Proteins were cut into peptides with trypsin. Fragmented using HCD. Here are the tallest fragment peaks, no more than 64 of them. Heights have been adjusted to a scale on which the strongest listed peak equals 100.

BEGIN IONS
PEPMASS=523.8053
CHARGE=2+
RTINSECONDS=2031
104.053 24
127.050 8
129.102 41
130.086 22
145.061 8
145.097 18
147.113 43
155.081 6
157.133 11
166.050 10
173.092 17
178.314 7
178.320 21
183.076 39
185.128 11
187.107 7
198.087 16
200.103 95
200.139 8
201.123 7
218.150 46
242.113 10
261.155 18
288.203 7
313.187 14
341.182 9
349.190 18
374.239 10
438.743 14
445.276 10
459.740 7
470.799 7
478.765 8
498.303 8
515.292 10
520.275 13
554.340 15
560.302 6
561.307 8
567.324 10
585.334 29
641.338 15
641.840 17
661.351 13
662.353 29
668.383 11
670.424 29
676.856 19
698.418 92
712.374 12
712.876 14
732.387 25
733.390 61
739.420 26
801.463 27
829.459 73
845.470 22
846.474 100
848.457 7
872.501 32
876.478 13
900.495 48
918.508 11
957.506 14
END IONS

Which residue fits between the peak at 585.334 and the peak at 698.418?
The two peaks differ by 113.084; this matches leucine or isoleucine (L/I), residue mass 113.084.

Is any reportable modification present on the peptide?
No reportable modification.

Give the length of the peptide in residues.
Its length is 9 residues.

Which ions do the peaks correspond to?
ion	m/z
y1 +K	147.11
y2 +A	218.15
y3 +M	349.19
b4	498.30
b5 +S	585.33
b6 +I	698.42
b7 +M	829.46
b8 +A	900.50
y1-H2O	129.10
y1-NH3	130.09
y2-H2O	200.14
y2-NH3	201.12
b5-H2O	567.32
a6	670.42
a7	801.46
a8	872.50
precursor-NH3 2+	515.29
immonium M	104.05

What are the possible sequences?
RELVSIMAK - near certain, 99%
Likely co-fragmented peptide: AQLATDALGGK/2 at m/z 522.79, with b2 200.10, y3 261.16, b3 313.19, y4 374.24, y5 445.28, y6 560.30, y7 661.35, y8 732.39, y9 845.47